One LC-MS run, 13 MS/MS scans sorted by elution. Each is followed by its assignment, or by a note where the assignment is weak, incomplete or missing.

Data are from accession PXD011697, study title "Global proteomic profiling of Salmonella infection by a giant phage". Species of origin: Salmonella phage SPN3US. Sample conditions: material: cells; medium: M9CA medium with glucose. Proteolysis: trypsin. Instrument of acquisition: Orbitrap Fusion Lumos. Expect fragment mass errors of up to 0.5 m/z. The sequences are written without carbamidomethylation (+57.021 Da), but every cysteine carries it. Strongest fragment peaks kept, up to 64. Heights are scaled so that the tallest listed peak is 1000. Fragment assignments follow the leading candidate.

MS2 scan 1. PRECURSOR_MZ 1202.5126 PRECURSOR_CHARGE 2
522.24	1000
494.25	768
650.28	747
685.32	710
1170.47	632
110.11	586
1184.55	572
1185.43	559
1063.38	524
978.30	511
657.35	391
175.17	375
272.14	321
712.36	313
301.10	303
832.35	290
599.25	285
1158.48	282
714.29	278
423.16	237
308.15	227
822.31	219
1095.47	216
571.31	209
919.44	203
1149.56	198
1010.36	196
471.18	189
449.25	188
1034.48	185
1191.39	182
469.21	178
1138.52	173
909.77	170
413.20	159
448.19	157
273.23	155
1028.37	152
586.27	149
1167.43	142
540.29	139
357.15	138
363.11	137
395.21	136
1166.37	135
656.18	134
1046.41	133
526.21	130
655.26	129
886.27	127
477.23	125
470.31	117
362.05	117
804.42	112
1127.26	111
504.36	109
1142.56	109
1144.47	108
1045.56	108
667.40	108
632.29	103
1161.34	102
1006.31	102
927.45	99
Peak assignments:
ion	m/z
y1	175.17
y4	586.27
y5	714.29
y7	886.27
y17^2+	1010.36
y19^2+	1095.47
b3	272.14
b5	522.24
b6	685.32
b7	832.35
b8	919.44
b9	1034.48
b10	1149.56
b6-H2O	667.40
a4	357.15
a5	494.25
a6	657.35
a7	804.42
Imm-H	110.11
Peptide matches:
1. VDGLHYFSDDKGSD[Dehydrated]GDQTYM[Oxidation]R 0.60
2. VDGLHYFSDDKGS[Dehydrated]DGDQTYM[Oxidation]R 0.20
3. another sequence or form 0.20
The doubt is over which residue is modified.

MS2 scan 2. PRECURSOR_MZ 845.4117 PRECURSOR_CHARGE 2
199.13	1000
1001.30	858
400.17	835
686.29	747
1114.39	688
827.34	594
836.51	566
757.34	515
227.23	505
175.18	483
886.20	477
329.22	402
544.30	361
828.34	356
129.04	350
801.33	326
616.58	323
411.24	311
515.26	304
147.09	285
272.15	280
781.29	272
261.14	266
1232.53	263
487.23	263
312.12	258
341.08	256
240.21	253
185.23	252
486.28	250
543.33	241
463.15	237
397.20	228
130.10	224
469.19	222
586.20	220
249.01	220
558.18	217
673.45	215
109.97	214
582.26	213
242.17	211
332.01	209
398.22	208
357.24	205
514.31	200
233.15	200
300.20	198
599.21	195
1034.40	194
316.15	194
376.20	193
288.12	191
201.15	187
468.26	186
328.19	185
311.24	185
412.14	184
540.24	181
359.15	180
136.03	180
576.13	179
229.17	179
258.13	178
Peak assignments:
ion	m/z
y1	175.18
y2	272.15
y3	329.22
y4	400.17
y5	515.26
y7	686.29
y8	757.34
y9	886.20
y10	1001.30
y11	1114.39
b2	227.23
b3	328.19
b5	576.13
y3-NH3	312.12
b4-H2O	411.24
b5-H2O	558.18
a2	199.13
a3	300.20
precursor-H2O^2+	836.51
Peptide matches:
1. LITTM[Oxidation]LDEAGNN[Deamidated]AGPR 0.65
2. LITTM[Oxidation]LDEAGN[Deamidated]NAGPR 0.35
The doubt is over which residue is modified.

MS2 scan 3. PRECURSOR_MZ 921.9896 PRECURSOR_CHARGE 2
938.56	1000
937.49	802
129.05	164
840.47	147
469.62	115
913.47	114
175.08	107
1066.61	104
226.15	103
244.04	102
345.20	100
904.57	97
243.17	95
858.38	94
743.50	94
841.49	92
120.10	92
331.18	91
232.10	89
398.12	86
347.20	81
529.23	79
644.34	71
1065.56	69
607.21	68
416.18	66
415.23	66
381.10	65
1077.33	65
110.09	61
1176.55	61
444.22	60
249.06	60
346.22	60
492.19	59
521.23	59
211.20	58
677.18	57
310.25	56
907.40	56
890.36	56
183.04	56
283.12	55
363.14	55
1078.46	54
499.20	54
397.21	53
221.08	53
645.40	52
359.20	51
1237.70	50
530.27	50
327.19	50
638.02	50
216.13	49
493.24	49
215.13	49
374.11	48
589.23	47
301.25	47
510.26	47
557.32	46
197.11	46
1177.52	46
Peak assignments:
ion	m/z
y1	175.08
y2	232.10
y3	331.18
y4	444.22
y5	557.32
y6	644.34
y7	743.50
y8	840.47
y9	937.49
y9^2+	469.62
y10	1065.56
b2	249.06
b3	363.14
b4	492.19
b5	607.21
y2-NH3	215.13
b3-H2O	345.20
b5-H2O	589.23
a2	221.08
y8 13C	841.49
Peptide matches:
1. FTNEN[Deamidated]GNKPPVSLIVGR 0.70
2. FTNENGN[Deamidated]KPPVSLIVGR 0.20
The doubt is over which residue is modified.

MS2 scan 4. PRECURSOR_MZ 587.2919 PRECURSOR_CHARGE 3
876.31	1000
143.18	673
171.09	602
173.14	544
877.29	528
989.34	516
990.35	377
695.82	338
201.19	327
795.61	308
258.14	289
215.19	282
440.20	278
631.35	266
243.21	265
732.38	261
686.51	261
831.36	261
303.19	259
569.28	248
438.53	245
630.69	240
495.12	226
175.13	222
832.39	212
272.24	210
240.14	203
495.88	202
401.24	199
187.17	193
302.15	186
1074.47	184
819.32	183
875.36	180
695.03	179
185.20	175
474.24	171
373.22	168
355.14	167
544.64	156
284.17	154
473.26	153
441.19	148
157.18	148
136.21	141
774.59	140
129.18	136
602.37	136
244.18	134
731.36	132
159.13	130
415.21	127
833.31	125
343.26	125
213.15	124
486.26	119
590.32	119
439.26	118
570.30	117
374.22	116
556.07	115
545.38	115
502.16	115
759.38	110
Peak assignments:
ion	m/z
y1	175.13
y3	303.19
y4	440.20
y5	569.28
y6	732.38
y7	819.32
y8	876.31
y9	989.34
y11^2+	602.37
y13^2+	695.82
y15^2+	795.61
y16^2+	831.36
b2	171.09
b3	258.14
b3-H2O	240.14
a2	143.18
a4	343.26
Imm-Y	136.21
y5 13C	570.30
y8 13C	877.29
y9 13C	990.35
Peptide matches:
1. VASLEGDVLGSYQ[Deamidated]HGAR 0.95
Formula: C75H118N22O27 | Monoisotopic mass: 1758.8537 Da | Explained intensity: 47%

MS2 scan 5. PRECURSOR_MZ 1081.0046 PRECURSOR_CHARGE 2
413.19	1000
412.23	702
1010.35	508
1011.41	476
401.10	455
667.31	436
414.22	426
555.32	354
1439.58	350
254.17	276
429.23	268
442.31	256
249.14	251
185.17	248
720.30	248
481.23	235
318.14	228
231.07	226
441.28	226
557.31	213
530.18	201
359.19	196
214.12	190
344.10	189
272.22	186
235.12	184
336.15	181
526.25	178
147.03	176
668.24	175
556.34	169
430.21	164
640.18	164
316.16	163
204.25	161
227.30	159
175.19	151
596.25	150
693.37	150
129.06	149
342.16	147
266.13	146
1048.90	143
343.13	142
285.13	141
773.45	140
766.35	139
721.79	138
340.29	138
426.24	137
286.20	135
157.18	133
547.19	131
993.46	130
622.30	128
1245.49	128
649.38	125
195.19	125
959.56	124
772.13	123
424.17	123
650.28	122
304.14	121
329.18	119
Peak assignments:
ion	m/z
y1	147.03
y2	204.25
y3	318.14
y4	481.23
y5	596.25
y6	667.31
y7	766.35
y9	1010.35
b3	272.22
y1-H2O	129.06
y6-H2O	649.38
y9-NH3	993.46
b3-H2O	254.17
b4-H2O	401.10
y6 13C	668.24
Peptide matches:
1. GLTM[Oxidation]SSEPPAYPFVADYNGK selected as M+1 0.99
Formula: C97H142N22O32S | Monoisotopic mass: 2158.9881 Da | Explained intensity: 25%

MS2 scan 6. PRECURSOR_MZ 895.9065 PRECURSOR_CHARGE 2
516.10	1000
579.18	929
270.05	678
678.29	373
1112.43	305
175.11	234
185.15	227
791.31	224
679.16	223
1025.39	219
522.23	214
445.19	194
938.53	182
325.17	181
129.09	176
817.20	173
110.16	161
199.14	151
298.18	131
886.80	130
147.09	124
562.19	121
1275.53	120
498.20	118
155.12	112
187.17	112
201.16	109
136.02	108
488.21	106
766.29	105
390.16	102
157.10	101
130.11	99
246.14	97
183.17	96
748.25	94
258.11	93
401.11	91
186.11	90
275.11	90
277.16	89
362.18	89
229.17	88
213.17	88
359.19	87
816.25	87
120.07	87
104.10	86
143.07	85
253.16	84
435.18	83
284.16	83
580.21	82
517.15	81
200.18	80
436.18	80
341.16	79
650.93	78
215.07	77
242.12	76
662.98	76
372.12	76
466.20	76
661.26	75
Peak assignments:
ion	m/z
y1	175.11
y4	522.23
y5	579.18
y6	678.29
y7	791.31
y8	938.53
y9	1025.39
y10	1112.43
y11	1275.53
b2	155.12
b3	270.05
b4	401.11
b5	516.10
b6	679.16
b7	766.29
y1-H2O	157.10
y5-NH3	562.19
b7-H2O	748.25
a3	242.12
precursor-H2O^2+	886.80
Imm-M	104.10
Imm-F	120.07
Imm-Y	136.02
b5 13C	517.15
y5 13C	580.21
Peptide matches:
1. [Delta:H(2)C(2)]-AGDMDYSSFLVGPSYR 0.85
2. another sequence or form 0.15
Monoisotopic mass: 1789.7981 Da | Explained intensity: 59%

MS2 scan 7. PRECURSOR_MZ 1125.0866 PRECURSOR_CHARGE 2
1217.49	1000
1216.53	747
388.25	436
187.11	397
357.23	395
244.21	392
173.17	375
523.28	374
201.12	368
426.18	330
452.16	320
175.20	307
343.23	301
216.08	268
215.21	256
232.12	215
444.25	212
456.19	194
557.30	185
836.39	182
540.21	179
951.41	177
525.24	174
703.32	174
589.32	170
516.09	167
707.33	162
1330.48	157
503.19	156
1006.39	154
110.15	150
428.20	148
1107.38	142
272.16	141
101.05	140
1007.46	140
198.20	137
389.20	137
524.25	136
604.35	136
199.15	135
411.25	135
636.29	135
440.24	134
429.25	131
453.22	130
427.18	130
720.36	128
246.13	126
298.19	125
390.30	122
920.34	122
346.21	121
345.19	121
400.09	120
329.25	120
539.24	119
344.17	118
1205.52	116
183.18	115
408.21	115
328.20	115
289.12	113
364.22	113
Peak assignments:
ion	m/z
y1	175.20
y2	289.12
y3	388.25
y4	503.19
y5	604.35
y6	703.32
y9	1006.39
y11	1216.53
b2	201.12
b4	429.25
b5	557.30
b8	920.34
y2-NH3	272.16
b2-H2O	183.18
b4-H2O	411.25
b5-H2O	539.24
b5-NH3	540.21
a2	173.17
y3 13C	389.20
Peptide matches:
1. TVIN[Deamidated]QVTYLPISSEVTDVNR 0.25
2. TVINQ[Deamidated]VTYLPISSEVTDVNR 0.10
3. another sequence or form 0.65
The doubt is over which residue is modified.

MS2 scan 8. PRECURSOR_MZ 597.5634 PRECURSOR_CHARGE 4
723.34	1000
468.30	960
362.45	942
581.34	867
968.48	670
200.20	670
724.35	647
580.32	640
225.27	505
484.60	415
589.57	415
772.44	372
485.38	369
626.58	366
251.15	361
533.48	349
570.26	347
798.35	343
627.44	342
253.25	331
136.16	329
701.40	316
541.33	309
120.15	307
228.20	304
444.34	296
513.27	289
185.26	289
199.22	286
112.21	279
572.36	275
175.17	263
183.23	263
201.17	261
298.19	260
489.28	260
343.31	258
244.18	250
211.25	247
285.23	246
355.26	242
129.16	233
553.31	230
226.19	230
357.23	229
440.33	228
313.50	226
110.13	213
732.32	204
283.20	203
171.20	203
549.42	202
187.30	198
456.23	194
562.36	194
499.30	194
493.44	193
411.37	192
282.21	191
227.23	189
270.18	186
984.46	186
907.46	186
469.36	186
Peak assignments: no assignments
Peptide matches: not identified

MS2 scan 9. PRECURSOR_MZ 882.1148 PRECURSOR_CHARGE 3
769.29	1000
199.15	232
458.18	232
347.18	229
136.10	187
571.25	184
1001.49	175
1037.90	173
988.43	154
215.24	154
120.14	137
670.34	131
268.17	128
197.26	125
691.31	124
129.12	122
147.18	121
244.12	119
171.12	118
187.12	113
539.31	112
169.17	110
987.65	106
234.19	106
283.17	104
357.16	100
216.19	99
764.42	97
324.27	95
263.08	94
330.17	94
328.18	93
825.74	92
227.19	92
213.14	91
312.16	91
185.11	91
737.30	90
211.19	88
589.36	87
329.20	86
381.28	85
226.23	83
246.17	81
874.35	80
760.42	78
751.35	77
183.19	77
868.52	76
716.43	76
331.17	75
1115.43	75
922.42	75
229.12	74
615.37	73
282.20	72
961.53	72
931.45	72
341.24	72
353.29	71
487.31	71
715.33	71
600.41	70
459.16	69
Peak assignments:
ion	m/z
y1	147.18
y2	234.19
y3	347.18
y5	589.36
y9	1001.49
y10	1115.43
y16^2+	931.45
b2	215.24
b4	458.18
b5	571.25
b6	670.34
y1-H2O	129.12
y16-H2O^2+	922.42
b3-H2O	312.16
a2	187.12
b3 or y3-NH3	330.17
Imm-F	120.14
b4 13C	459.16
Peptide matches:
1. [Delta:H(2)C(2)]-TSDQLVLDFINEKNPDAELELSK 0.90
Monoisotopic mass: 2643.3279 Da | Explained intensity: 29%

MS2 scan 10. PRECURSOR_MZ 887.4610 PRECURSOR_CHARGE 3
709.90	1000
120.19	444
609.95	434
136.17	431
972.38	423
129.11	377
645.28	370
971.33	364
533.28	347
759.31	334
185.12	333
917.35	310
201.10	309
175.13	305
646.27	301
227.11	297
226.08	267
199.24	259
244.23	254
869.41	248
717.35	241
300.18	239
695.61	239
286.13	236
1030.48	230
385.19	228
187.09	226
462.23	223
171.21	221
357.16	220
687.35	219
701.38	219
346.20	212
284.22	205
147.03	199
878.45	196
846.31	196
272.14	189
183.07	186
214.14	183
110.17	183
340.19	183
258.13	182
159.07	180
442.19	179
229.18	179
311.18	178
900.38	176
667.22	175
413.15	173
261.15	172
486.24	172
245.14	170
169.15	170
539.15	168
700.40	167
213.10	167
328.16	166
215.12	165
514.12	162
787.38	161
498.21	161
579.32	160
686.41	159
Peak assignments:
ion	m/z
y1	147.03
y4	462.23
y5	533.28
y6	646.27
y7	717.35
y8	846.31
y9	917.35
y10	1030.48
y13^2+	686.41
b2	226.08
b11^2+	609.95
b12^2+	645.28
b13^2+	709.90
b14^2+	759.31
b18^2+	972.38
y1-H2O	129.11
a3	311.18
y9-NH3 or y17^2+	900.38
Peptide matches:
1. [Delta:H(2)C(2)]-QALNNGHTVEQAEVLLAEALANNSK 0.70
2. another sequence or form 0.30

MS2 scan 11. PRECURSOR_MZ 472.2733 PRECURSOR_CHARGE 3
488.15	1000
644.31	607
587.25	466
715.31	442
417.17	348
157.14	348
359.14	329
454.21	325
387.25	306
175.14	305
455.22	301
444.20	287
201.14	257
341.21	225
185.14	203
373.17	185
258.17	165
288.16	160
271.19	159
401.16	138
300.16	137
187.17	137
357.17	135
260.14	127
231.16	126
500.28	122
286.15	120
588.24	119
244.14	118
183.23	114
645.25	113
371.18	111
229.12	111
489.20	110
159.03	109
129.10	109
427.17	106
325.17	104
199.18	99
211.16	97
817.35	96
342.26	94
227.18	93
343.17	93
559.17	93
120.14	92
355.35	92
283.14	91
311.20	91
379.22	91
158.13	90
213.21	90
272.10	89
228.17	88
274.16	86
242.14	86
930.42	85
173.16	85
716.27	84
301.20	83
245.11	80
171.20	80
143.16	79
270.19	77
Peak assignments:
ion	m/z
y1	175.14
y2	274.16
y3	387.25
y4	500.28
y6	644.31
y7	715.31
b2	231.16
b3	288.16
b4	417.17
b5	488.15
y1-H2O	157.14
b3-H2O	270.19
a3	260.14
y5 or b6	587.25
Imm-F	120.14
b5 13C	489.20
y6 13C	645.25
y7 13C	716.27
Peptide matches:
1. [Delta:H(2)C(2)]-FGGEAVLAGSIIVR 0.90
Monoisotopic mass: 1413.7980 Da | Explained intensity: 45%

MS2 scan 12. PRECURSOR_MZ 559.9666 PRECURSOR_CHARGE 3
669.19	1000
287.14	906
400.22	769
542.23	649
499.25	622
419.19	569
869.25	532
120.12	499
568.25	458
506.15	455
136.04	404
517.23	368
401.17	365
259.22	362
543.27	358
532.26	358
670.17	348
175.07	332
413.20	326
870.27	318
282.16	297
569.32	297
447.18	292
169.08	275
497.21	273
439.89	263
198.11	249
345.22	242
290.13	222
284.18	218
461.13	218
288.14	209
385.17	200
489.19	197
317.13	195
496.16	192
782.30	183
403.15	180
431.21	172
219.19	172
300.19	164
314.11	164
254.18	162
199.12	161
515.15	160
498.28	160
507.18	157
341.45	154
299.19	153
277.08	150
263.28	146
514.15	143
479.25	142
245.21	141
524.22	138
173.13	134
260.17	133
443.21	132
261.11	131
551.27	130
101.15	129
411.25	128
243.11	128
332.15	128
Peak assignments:
ion	m/z
y1	175.07
y2	290.13
y3	419.19
y4	506.15
y5	669.19
y6	782.30
y7	869.25
y8^2+	499.25
b2	287.14
b3	400.22
b4	497.21
b5	568.25
b4-H2O	479.25
b8-H2O^2+	439.89
a2	259.22
Imm-F	120.12
Imm-Y	136.04
y4 13C	507.18
y5 13C	670.17
y7 13C	870.27
Peptide matches:
1. [Delta:H(2)C(2)]-LFIPAIQSIYSEDR 0.90
Monoisotopic mass: 1676.8774 Da | Explained intensity: 49%

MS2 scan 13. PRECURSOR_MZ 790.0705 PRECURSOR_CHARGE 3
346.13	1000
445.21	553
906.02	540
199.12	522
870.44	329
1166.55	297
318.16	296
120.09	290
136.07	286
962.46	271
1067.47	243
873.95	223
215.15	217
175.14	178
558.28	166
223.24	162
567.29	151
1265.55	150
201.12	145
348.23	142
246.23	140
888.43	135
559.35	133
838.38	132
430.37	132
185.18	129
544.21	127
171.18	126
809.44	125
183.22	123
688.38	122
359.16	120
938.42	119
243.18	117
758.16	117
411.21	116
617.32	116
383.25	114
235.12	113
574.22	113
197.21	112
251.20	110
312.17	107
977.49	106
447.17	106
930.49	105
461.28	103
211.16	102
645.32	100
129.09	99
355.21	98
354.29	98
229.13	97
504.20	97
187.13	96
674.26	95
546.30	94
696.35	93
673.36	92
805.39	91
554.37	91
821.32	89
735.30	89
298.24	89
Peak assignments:
ion	m/z
y1	175.14
y2	246.23
y3	359.16
y4	430.37
y5	567.29
y6	696.35
y7	809.44
y8	938.42
y9	1067.47
y10	1166.55
y11	1265.55
y17^2+	870.44
y18^2+	906.02
y19^2+	962.46
b2	199.12
b3	346.13
b4	445.21
b5	558.28
y2-NH3	229.13
a3	318.16
Imm-F	120.09
Peptide matches:
1. [Delta:H(2)C(2)]-DGFVIAGGGGM[Oxidation]VVVEELEHALAR 0.90
Monoisotopic mass: 2367.1893 Da | Explained intensity: 53%